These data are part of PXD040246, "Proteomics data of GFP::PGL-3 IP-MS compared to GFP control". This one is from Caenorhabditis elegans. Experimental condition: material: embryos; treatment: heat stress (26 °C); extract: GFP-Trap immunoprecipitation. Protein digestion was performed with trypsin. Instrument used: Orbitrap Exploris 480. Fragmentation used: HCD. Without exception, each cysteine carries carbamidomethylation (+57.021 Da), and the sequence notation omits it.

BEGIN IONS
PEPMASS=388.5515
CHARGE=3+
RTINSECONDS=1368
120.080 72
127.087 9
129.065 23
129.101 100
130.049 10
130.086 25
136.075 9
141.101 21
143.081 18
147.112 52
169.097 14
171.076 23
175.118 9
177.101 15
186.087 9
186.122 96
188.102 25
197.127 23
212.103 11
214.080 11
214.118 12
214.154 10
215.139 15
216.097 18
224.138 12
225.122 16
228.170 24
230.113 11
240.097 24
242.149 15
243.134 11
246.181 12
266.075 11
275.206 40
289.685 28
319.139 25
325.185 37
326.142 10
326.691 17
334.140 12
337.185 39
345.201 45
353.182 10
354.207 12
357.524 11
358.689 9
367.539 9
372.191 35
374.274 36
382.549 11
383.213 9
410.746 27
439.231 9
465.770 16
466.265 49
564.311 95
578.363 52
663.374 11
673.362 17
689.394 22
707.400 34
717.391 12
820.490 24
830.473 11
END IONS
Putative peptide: NTQLEGFVKK (prob. 99%)
Mods: none; Monoisotopic mass: 1162.6346 Da; Precursor error: -1.7 ppm; Explained intensity: 47%; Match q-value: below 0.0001; Species: Caenorhabditis elegans; Observed mass: 1162.633 Da; Residues the ladder does not order: N1-T2, G6-F7
Labelled peaks:
y1 +K 147.112
y2 +K 275.206
y3 +V 374.274
y5 +GF 578.363
y5++ 289.685
y6 +E 707.400
y6++ 354.207
y7 +L 820.490
y7++ 410.746
b2 +NT 216.097
y1-H2O 129.101
y1-NH3 130.086
y6-H2O 689.394
y6-H2O++ 345.201
y8-H2O++ 465.770
y8-NH3++ 466.265
b3-H2O 326.142
b4-H2O 439.231
a2 188.102
prec-H2O+++ 382.549
EGF internal 334.140
Imm-F 120.080